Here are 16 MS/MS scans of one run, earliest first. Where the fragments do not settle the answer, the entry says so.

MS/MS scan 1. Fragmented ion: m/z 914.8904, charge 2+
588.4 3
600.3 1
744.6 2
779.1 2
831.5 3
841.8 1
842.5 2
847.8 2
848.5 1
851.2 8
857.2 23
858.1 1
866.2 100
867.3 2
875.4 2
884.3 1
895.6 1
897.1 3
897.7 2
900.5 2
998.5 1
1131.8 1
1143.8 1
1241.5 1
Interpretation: SSS(+79.97)RAEANDQDAIQEK (low); alternatively S(+79.97)SSRAEANDQDAIQEK (very low); alternatively SS(+79.97)SRAEANDQDAIQEK (very low)
Same sequence; the site is what is uncertain.
Fragment matches (top candidate): p-H3PO4++ at 866.2, y5 at 588.4, y7 at 831.5, y13++ at 744.6, y14-H3PO4++ at 779.1, b9-H3PO4 at 900.5, b11 at 1241.5, b6-H3PO4 at 600.3

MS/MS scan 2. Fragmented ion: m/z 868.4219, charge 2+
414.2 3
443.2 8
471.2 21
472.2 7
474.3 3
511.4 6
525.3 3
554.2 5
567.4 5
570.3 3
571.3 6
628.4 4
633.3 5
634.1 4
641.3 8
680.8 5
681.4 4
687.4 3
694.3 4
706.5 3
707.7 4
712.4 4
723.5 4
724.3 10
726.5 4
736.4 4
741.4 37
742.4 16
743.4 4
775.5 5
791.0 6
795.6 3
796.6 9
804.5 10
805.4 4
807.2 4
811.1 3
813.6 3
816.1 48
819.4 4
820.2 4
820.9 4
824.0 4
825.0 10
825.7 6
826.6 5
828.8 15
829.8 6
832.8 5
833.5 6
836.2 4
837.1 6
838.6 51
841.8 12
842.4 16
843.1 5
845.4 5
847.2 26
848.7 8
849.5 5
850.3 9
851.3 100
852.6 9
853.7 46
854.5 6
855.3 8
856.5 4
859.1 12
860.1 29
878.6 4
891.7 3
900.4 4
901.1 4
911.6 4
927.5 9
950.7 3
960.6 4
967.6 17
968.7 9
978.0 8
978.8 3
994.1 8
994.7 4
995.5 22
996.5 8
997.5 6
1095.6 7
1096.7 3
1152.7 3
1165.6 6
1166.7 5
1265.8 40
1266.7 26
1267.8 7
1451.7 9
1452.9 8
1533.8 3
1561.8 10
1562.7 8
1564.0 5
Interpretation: GARGEP(+15.99)GPSGLP(+15.99)GPP(+15.99)GER (moderate)
Fragment matches: y13 at 1265.8, y7 at 741.4, y13 13C at 1266.7, b11 at 995.5, b5 at 471.2, y7 13C at 742.4, y7-NH3 at 724.3, y16++ at 804.5, b17 at 1561.8, y15 at 1451.7, b7 at 641.3, a5 at 443.2, b17 13C at 1562.7, b11 13C at 996.5, y15 13C at 1452.9, b5 13C at 472.2, y11 at 1095.6, b13 at 1165.6, y5 at 571.3, b13 13C at 1166.7, b6-NH3 at 567.4, y7-H2O at 723.5, y6 at 628.4, y12 at 1152.7, y11 13C at 1096.7, y4 at 474.3

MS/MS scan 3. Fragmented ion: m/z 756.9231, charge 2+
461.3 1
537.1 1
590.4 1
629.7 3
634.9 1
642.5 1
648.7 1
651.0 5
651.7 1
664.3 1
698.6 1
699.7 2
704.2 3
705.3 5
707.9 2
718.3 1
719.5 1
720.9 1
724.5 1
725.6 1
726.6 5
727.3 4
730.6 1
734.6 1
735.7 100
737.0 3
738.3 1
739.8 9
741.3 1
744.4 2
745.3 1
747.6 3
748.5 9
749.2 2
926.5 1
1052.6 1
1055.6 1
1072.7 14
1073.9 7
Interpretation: VLGK(+43.01)PKQEELNSK (low); alternatively (+43.01)-VLGKPKQEELNSK (very low)
Same sequence; the site is what is uncertain.
Fragment matches (top candidate): y9 at 1072.7, y9 13C at 1073.9, y11++ at 651.0

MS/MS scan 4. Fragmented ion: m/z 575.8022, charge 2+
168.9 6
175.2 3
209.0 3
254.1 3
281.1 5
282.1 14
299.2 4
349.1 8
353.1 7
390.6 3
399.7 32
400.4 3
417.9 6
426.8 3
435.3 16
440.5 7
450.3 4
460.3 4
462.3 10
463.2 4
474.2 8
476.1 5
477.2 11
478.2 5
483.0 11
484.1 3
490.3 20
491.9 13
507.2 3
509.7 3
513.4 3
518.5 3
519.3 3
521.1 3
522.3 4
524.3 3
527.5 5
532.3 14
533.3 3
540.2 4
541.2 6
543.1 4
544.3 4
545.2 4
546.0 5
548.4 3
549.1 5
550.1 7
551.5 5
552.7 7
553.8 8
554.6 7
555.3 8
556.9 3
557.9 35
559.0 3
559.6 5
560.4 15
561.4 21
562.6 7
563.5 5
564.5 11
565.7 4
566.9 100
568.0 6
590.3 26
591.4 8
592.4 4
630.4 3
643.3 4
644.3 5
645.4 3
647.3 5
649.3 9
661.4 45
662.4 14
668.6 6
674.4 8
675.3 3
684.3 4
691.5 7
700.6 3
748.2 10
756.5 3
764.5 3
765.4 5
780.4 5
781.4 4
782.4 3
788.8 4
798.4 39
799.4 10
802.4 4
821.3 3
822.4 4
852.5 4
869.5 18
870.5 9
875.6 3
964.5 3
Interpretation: N(-17.03)ALAHALQSSR (high)
Fragment matches: p-H2O++ at 566.9, y6 at 661.4, y7 at 798.4, y7++ at 399.7, y5 at 590.3, b6 at 561.4, b5 at 490.3, y8 at 869.5, y8++ at 435.3, b3 at 282.1, y6 13C at 662.4, y9++ at 491.9, y4 at 477.2, y7 13C at 799.4, a5 at 462.3, y8 13C at 870.5, b7 at 674.4, y3 at 349.1, y5 13C at 591.4, b6 13C at 562.6, b4 at 353.1, y7-H2O at 780.4, y6-NH3 at 644.3, y4 13C at 478.2, b8 at 802.4, y8-NH3 at 852.5, a3 at 254.1, b7 13C at 675.3, y1 at 175.2

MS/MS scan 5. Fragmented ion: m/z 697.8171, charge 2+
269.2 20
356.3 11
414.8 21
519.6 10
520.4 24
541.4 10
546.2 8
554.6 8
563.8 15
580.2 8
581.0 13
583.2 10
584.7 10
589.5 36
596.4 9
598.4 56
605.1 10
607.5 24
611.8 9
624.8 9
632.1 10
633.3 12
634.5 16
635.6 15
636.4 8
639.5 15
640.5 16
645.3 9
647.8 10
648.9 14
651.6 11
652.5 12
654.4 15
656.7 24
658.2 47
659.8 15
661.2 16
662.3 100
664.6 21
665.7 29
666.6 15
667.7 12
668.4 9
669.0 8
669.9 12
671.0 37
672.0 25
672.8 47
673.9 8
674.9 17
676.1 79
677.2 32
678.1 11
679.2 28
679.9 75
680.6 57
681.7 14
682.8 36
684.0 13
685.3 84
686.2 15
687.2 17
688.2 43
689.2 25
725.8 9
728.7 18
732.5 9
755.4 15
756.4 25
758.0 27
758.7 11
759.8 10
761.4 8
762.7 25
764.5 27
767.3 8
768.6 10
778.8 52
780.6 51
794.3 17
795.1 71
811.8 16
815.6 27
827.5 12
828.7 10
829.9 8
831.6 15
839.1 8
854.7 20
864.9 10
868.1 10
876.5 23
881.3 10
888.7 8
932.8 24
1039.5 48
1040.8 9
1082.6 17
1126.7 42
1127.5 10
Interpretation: KALSSM(+15.99)GANYSSY (moderate)
Fragment matches: b10 at 1039.5, b11 at 1126.7, b8 at 762.7, b9 at 876.5, y2 at 269.2, y10 at 1082.6, b6 at 634.5, y5 at 633.3, y3 at 356.3, y4 at 519.6, y7 at 761.4

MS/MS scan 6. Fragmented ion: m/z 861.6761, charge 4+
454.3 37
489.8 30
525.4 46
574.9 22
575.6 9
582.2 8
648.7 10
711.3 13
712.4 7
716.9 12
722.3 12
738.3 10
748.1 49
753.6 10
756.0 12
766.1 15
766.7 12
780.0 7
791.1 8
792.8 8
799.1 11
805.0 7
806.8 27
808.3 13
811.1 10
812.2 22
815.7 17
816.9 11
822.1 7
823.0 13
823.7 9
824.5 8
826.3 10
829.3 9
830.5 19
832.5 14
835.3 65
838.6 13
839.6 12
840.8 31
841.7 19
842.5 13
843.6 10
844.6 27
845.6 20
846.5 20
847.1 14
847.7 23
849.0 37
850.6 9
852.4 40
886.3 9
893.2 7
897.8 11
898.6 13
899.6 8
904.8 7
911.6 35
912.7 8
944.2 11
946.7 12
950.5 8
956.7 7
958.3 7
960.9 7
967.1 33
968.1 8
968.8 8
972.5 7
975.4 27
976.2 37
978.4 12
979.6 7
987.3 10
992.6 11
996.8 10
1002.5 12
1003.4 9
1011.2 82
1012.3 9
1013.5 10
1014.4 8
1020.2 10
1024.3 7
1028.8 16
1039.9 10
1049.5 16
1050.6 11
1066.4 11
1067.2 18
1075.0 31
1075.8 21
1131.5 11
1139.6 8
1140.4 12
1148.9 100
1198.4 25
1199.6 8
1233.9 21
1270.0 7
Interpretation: (+57.02)-RLLGPQNAAAVFQAQNSDVQDSPQHNPEQAR (low)
Fragment matches: y20++ at 1148.9, y18++ at 1011.2, b14++ at 748.1, b10++ at 525.4, b8++ at 454.3, y16++ at 911.6, y19++ at 1075.0, b9++ at 489.8, b11++ at 574.9, b15++ at 812.2, b10 at 1049.5, b9 at 978.4, b6 at 722.3, b10 13C at 1050.6, a9 at 950.5, y20-H2O++ at 1139.6

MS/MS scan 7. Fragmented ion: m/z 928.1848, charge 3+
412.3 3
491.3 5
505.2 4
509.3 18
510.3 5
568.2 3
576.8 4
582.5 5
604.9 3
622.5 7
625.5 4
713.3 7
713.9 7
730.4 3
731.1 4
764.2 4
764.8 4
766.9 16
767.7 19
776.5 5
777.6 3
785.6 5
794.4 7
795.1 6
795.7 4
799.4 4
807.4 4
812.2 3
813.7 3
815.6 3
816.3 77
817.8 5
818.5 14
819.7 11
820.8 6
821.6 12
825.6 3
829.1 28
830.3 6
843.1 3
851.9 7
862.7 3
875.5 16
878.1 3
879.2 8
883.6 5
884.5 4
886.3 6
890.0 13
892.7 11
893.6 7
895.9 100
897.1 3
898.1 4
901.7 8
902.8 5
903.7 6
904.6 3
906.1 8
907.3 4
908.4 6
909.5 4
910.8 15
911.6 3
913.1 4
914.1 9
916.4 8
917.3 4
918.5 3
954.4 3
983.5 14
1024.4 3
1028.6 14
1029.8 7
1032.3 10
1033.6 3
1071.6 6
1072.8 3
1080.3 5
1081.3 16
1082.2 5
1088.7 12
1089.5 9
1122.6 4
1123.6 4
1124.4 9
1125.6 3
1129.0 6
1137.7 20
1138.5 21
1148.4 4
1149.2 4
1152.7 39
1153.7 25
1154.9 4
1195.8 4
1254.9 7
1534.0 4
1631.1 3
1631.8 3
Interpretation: SKRPIPISTTAPPIQS(+79.97)PLPVIPHQK (very high)
Fragment matches: p-H3PO4+++ at 895.9, y14++ at 816.3, b11 at 1152.7, b16-H3PO4++ at 829.1, b11 13C at 1153.7, y13++ at 767.7, y4 at 509.3, b20++ at 1081.3, y7 at 818.5, y9 at 1028.6, b21-H3PO4++ at 1088.7, b20-H3PO4++ at 1032.3, y9 13C at 1029.8, y5 at 622.5, y17-H3PO4++ at 903.7, y4 13C at 510.3, b5 at 582.5, b12++ at 625.5, y3 at 412.3, b14++ at 730.4

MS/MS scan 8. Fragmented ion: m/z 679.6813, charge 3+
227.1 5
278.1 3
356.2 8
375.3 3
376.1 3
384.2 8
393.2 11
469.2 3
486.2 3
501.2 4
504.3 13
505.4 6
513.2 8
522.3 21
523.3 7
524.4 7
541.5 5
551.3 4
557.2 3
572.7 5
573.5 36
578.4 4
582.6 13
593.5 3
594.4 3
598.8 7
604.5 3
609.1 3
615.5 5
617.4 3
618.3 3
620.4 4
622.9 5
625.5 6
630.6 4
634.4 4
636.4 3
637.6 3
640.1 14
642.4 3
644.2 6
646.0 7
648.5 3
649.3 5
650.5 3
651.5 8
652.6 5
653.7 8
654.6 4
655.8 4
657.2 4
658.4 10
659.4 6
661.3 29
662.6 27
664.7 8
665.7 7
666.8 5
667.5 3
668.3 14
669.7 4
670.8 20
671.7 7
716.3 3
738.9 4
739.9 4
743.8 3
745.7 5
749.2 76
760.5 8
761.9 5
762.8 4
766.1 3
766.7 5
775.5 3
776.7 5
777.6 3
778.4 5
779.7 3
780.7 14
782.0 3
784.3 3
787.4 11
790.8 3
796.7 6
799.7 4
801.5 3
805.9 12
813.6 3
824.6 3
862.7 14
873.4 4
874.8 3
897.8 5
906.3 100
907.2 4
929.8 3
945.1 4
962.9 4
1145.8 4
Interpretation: LLSNLFAN(+0.98)YAGADAPADKGK (moderate)
Fragment matches: y18++ at 906.3, y15++ at 749.2, y12-H2O++ at 573.5, y17++ at 862.7, y7-H2O at 668.3, y13++ at 640.1, y12++ at 582.6, b16-H2O++ or b16-NH3++ at 787.4, a5 at 513.2, b15++ at 760.5, y6 at 615.5, b2 at 227.1, y8 at 801.5

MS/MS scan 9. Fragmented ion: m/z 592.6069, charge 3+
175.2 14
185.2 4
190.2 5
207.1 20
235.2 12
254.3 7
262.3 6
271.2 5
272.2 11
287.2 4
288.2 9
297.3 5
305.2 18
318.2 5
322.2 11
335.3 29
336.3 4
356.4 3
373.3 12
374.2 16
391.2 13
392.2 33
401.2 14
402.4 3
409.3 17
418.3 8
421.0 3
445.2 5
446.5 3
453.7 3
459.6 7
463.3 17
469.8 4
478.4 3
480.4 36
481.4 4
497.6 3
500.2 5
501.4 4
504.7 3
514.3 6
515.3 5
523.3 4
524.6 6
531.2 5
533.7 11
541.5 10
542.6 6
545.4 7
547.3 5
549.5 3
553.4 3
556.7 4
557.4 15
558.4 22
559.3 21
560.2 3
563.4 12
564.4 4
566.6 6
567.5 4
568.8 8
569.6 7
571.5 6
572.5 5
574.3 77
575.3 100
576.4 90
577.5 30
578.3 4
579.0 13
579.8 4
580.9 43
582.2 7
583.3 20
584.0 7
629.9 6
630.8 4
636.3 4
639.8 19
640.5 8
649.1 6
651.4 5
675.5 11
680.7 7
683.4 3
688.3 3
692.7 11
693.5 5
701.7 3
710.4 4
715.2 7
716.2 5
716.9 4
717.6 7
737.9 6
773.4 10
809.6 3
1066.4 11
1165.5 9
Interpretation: ETADTDTAEQVIASFR and a sodium ion in place of a proton (+21.982 Da), position not fixed by the fragments (high)
Fragment matches: y5-H2O at 575.3, y4 at 480.4, y3-NH3 at 392.2, b11-H2O++ at 583.3, b12-H2O++ at 639.8, y2-NH3 at 305.2, y3 at 409.3, y4-NH3 at 463.3, y1 at 175.2, y3-H2O at 391.2, y10-H2O++ at 563.4, b10-H2O++ at 533.7, y6 at 692.7, b13-H2O++ or y6-NH3 at 675.5, y2 at 322.2, b10-H2O at 1066.4, y14++ at 773.4, b11-H2O at 1165.5, y11++ at 629.9, y13++ at 737.9, b5-H2O at 500.2, y4 13C at 481.4

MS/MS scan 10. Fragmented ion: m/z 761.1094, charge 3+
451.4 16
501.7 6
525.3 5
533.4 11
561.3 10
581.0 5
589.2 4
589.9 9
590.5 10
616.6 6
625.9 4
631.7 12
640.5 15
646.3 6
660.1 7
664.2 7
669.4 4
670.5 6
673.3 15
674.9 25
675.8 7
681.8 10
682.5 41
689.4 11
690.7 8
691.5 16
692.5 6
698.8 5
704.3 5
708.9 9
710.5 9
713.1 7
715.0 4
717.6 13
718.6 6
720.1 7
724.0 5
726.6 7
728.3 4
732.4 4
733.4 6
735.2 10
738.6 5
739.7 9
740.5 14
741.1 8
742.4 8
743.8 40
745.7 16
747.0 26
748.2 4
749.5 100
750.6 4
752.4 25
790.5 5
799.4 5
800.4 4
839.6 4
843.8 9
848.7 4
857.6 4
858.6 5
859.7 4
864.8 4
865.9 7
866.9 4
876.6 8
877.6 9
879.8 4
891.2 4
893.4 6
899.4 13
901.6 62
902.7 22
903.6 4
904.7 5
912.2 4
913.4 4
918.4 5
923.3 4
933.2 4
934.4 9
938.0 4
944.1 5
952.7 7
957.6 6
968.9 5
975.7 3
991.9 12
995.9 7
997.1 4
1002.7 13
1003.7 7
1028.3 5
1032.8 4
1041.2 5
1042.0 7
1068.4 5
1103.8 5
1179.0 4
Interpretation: LSVDLRPLK(+43.01)ITTPLTDQTVK (high)
Fragment matches: y8 at 901.6, y8 13C at 902.7, y8++ at 451.4, y6 at 691.5, b11++ at 640.5, y9 at 1002.7, y17++ at 991.9, b11-H2O++ at 631.7, b9++ or y14+++ at 533.4, y5 at 590.5, y15++ or b8-NH3 at 877.6, b13++ at 739.7, b10++ at 589.9, y16++ at 934.4, b8-H2O at 876.6, y9 13C at 1003.7, y6 13C at 692.5, y10 at 1103.8, b10 at 1179.0

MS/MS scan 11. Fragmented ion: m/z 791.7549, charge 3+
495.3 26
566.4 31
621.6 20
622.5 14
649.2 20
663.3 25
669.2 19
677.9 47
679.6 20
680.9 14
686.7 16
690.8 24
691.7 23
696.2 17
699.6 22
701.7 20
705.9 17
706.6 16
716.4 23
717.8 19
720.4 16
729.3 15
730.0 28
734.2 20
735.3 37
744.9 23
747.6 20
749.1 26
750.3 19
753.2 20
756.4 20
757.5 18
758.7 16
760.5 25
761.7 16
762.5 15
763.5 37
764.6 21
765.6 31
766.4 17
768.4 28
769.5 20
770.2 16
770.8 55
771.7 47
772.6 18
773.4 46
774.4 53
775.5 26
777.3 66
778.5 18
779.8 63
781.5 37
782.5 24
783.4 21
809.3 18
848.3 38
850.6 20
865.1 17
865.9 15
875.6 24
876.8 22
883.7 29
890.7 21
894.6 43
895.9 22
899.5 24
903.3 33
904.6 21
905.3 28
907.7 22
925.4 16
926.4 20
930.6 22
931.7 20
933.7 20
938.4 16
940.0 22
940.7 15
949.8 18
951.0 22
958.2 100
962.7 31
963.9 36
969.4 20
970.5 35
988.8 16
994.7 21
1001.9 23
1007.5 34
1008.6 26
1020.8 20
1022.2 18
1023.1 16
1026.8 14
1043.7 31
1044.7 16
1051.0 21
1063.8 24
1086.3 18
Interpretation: no confident match

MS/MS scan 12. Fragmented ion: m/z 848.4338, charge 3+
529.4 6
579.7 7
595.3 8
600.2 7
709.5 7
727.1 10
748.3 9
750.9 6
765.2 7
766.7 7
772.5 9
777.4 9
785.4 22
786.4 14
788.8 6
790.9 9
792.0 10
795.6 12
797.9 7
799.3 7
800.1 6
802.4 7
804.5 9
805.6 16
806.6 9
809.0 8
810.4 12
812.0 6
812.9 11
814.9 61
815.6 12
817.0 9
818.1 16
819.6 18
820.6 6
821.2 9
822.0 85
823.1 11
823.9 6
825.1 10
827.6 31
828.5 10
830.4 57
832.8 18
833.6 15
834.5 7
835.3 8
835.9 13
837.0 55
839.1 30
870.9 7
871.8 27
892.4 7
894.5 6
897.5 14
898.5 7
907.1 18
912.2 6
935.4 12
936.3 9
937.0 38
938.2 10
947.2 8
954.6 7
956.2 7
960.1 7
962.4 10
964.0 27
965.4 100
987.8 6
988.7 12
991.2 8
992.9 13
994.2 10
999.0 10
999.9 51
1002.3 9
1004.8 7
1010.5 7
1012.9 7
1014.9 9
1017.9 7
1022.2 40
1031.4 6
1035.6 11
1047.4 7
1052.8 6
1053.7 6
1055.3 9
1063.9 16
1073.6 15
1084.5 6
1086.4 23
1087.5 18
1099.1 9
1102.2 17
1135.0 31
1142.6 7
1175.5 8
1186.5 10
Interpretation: QFAAQANAIGPWIQNKME(+57.02)EIAR (very low); alternatively QFAAQANAIGPWIQNKMEE(+57.02)IAR (very low); alternatively QFAAQANAIGPWIQNK(+57.02)MEEIAR (very low); alternatively QFAAQANAIGPWIQNKM(+57.02)EEIAR (very low)
Same sequence; the site is what is uncertain.
Fragment matches (top candidate): y13++ at 814.9, y17++ at 999.9, y20++ at 1135.0, y16++ at 964.0, y15++ at 907.1, y18++ at 1063.9, b17++ at 935.4, y19++ at 1099.1, y9 at 1175.5, y8 at 1047.4, b6-NH3 at 600.2, b8 at 802.4

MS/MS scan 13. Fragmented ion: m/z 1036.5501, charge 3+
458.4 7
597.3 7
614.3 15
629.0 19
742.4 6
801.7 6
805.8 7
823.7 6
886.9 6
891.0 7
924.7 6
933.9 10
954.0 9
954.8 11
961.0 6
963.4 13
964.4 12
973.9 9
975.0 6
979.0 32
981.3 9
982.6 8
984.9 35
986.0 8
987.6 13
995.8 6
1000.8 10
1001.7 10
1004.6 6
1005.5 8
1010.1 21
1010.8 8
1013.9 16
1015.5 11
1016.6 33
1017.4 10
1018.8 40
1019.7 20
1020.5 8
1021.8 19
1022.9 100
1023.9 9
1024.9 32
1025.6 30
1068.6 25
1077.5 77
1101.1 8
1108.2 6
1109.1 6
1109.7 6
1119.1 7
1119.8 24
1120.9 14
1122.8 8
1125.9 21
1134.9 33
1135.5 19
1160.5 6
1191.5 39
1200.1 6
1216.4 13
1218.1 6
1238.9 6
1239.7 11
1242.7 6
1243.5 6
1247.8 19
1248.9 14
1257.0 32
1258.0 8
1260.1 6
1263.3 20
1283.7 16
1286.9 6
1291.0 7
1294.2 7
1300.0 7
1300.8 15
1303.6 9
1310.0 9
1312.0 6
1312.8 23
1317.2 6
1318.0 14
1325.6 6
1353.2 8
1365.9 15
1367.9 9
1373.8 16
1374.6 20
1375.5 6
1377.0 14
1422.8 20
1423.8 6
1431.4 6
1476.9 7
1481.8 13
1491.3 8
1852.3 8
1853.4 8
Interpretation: (+43.01)-IAEQELLDASERVQLLHTQNTSLINTK (low)
Fragment matches: y19++ at 1077.5, y9 at 1018.8, y21++ at 1191.5, y26+++ at 984.9, y20++ at 1134.9, y11 at 1257.0, y10 at 1119.8, y20-H2O++ at 1125.9, y9 13C at 1019.7, y22++ at 1247.8, y11++ at 629.0, b24++ at 1373.8, b5 at 614.3, y10 13C at 1120.9, y9-NH3 at 1001.7, y16++ at 933.9, y9-H2O at 1000.8, y23-H2O++ at 1303.6, b16 at 1852.3, b16 13C at 1853.4, y11 13C at 1258.0, y4-NH3 at 458.4, b19++ at 1109.7, y13++ at 742.4, b11 at 1242.7, b7-NH3 at 823.7

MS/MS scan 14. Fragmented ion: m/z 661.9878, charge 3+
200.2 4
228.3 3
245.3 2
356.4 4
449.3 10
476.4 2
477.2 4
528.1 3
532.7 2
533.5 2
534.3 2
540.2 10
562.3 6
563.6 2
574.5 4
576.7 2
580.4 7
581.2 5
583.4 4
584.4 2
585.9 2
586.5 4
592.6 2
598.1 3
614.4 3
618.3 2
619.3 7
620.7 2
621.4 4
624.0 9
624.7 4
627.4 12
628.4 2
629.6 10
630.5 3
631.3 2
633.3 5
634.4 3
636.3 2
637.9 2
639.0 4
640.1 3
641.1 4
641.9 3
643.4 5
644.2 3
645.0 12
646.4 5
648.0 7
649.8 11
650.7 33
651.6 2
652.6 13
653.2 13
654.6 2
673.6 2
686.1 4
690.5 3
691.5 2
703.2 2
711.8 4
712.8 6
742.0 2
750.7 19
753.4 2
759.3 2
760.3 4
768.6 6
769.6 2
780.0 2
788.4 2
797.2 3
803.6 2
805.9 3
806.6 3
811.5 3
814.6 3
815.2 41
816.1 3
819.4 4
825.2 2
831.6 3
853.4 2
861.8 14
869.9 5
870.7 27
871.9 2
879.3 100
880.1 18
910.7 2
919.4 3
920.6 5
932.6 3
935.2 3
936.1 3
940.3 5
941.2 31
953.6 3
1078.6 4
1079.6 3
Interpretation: NLQEEISDLTEQLGSTGK + a sodium ion in place of a proton (+21.982 Da) (site open) (high)
Fragment matches: y16++ at 879.3, y15++ at 815.2, y14++ at 750.7, y5 at 449.3, y12++ at 629.6, y6 at 562.3, y9 at 920.6, y8 at 819.4, b2 at 228.3, b5 at 614.4, y7 at 690.5

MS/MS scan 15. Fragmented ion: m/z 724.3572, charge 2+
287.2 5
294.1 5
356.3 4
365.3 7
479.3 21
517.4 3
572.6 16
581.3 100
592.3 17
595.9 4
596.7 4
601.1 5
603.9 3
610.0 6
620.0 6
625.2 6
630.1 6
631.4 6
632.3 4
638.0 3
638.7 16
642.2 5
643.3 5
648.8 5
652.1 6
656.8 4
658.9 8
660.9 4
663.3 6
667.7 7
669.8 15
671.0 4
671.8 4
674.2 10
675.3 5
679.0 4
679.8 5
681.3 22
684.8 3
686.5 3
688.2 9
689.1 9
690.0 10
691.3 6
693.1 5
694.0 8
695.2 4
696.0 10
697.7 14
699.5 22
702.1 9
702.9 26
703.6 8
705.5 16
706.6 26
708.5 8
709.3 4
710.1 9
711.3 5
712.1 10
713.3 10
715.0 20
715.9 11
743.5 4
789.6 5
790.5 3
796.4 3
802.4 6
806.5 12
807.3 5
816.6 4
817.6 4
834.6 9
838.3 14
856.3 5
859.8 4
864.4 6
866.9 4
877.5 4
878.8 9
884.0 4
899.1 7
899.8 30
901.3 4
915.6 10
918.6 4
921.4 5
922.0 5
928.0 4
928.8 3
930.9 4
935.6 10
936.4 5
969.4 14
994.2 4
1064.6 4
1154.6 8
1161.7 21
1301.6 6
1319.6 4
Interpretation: (+43.01)-GADPEETILNAFK (moderate)
Fragment matches: y10++ at 581.3, y10 at 1161.7, y4 at 479.3, y5 at 592.3, y6 at 705.5, b8-H2O at 838.3, b9 at 969.4, y7 at 806.5, y8 at 935.6, b11 at 1154.6, y3 at 365.3, b12 at 1301.6, b3 at 287.2, y7 13C at 807.3, y8 13C at 936.4, y9 at 1064.6, y8-NH3 at 918.6, a4 at 356.3

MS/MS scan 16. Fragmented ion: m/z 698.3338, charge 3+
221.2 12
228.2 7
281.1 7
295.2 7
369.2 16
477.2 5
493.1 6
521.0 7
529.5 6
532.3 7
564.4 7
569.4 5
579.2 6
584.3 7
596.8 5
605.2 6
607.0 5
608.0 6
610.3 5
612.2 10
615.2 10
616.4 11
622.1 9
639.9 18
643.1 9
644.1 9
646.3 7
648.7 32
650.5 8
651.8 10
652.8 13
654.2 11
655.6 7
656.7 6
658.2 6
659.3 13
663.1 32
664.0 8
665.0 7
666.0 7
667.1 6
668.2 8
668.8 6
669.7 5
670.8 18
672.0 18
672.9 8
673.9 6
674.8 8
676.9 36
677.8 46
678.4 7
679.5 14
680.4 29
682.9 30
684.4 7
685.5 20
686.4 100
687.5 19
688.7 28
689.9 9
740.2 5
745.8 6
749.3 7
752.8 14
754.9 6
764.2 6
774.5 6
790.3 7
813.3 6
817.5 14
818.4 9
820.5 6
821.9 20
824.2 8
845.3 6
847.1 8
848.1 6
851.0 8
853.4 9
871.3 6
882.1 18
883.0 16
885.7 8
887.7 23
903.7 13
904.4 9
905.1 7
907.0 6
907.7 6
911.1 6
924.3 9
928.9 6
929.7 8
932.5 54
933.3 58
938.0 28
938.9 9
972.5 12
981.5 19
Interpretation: unidentified

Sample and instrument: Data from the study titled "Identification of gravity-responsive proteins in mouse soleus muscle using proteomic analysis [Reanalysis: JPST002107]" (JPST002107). The material is from Mus musculus. Recorded for this sample: strain: C57BL/6J; material: soleus muscle; treatment: hindlimb unloading. Protein digestion was performed with trypsin. Mass spectrometer used: LTQ Orbitrap Elite. MS2 resolution: low (0.5 m/z tolerance).